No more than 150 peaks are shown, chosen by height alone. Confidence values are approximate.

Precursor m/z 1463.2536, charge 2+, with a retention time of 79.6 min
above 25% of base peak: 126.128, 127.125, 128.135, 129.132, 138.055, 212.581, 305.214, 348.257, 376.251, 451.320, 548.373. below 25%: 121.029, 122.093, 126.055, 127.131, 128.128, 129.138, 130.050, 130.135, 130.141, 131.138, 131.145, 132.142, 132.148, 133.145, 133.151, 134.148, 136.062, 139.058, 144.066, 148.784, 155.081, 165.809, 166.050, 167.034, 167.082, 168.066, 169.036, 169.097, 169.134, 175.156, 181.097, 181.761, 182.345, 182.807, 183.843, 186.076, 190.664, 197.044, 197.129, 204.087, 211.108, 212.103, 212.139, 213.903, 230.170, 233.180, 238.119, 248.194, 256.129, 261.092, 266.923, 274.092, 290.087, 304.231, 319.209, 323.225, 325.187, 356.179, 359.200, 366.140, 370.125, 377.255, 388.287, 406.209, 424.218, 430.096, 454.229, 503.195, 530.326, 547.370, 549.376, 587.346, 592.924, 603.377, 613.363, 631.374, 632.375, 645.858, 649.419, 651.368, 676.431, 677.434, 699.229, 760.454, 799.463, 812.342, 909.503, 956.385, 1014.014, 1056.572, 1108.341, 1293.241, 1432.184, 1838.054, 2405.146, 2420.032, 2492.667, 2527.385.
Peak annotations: y1 (451.320), y2 (548.373), y3 (649.419), y5 (909.503), y6 (1056.572), b1 (376.251), b3 (530.326), b4 (631.374), b6 (799.463), y4-H2O (760.454), b4-H2O (613.363), a1 (348.257), a4 (603.377), internal PGT-H2O (238.119), internal PGT (256.129), internal PVQ (325.187), internal PGTPA (424.218), internal PVQE (454.229), cleaved tag (305.214), reporter ion (126.128), reporter ion (127.125), reporter ion (127.131), reporter ion (128.128), reporter ion (128.135), reporter ion (129.132), reporter ion (129.138), reporter ion (130.135), reporter ion (130.141), reporter ion (131.138), reporter ion (131.145), reporter ion (132.142), reporter ion (132.148), reporter ion (133.145), reporter ion (133.151), reporter ion (134.148), b1 isotope (377.255), y2 isotope (549.376), b4 isotope (632.375)
Hits:
1) [TMTpro]-APGTPAPVQEENDSTAFMETPK[TMTpro] - strong
Calculated monoisotopic mass: 2924.4723 Da
Explained intensity: 68%
Source protein: Proliferation marker protein Ki-67 (Mki67, E9PVX6)
Measured neutral mass: 2924.493 Da

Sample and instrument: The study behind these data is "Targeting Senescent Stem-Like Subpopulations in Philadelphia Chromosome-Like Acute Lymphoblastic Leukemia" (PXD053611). The sample was obtained from Mus musculus. Protease for the digest: trypsin. Instrument: Q Exactive HF; fragmentation: HCD.